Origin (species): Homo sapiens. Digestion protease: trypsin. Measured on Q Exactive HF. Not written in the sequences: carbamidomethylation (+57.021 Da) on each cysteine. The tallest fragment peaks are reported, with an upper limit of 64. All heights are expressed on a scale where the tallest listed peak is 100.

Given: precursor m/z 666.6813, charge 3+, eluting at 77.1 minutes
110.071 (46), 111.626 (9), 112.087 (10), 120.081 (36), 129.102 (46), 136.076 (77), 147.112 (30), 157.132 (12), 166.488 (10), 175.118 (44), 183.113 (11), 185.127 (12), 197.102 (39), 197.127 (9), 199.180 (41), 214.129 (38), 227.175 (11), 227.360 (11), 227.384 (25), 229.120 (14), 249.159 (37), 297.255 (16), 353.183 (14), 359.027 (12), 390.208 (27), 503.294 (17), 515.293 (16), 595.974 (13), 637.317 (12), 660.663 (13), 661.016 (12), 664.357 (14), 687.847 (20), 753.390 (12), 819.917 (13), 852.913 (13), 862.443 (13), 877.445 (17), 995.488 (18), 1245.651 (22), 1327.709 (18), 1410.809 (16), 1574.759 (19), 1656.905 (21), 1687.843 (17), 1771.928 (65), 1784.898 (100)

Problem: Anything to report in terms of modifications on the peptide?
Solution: None to report.

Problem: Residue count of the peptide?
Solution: The peptide has 18 residues.

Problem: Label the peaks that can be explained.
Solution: 175.12 y_1 +R, 390.21 y_4 +GGT, 503.29 y_5 +L, 515.29 y_9 2+, 1245.65 y_11 +SE, 687.85 y_12 2+ +E, 1574.76 y_14 +AE, 1687.84 y_15 +L, 1784.90 y_16 +P, 214.13 b_2 +GR, 753.39 b_7, 197.10 b_2-NH3, 661.02 parent-NH3 3+, 112.09 imm R-NH3

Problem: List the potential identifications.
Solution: GRPLAEESEQERLLGGTR
Reliability: almost certain, 99%

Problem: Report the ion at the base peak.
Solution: The signal at m/z 1784.898 corresponds to y_16, namely the last 16 residues (PLAEESEQERLLGGTR), charge 1+.

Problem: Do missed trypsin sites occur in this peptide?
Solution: After R12; 1 in total.